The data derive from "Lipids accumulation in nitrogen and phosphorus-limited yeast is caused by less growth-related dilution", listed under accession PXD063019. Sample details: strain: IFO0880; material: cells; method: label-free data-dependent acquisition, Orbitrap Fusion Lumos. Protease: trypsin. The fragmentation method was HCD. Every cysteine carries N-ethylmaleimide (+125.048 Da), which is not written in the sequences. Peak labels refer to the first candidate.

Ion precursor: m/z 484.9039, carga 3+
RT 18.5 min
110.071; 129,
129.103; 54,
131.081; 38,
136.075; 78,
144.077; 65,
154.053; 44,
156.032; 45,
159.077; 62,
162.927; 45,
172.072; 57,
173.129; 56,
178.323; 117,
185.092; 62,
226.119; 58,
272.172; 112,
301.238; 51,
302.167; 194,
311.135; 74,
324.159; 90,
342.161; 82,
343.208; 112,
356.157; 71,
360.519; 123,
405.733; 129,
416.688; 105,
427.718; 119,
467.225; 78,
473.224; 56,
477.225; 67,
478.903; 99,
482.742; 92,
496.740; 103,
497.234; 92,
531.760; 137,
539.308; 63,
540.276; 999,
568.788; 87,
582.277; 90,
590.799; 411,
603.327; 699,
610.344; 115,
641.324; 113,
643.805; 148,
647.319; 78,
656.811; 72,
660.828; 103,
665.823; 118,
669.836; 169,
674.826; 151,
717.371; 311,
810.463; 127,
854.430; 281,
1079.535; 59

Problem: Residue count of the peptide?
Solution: It has 13 residues.

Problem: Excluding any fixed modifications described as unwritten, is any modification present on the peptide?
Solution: Modifications to report: none.

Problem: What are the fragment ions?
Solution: y2 272.172; y3 343.208; y5 603.327; y5^2 302.167; y6 717.371; y7 854.430; y7^2 427.718; y9 1079.535; y9^2 540.276; y10^2 590.799; y11^2 641.324; y12^2 669.836; b2 172.072; y9-17^2 531.760; y12-18^2 660.828; b4-18 356.157; b8-18^2 416.688; a2 144.077; prec-18^3 478.903; internal-GT-28 131.081; internal-GT 159.077; internal-PQ 226.119; internal-PQHN 477.225; imm(H) 110.071; imm(Y) 136.075

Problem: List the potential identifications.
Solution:
  NGTTPQHNPYAPR, probability 99%

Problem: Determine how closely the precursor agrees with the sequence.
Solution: The mass error is -0.5 ppm, as the calculated m/z is 484.9041.

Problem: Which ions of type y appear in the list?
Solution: y2, y3, y5, y6, y7, y9, y10, y11 and y12.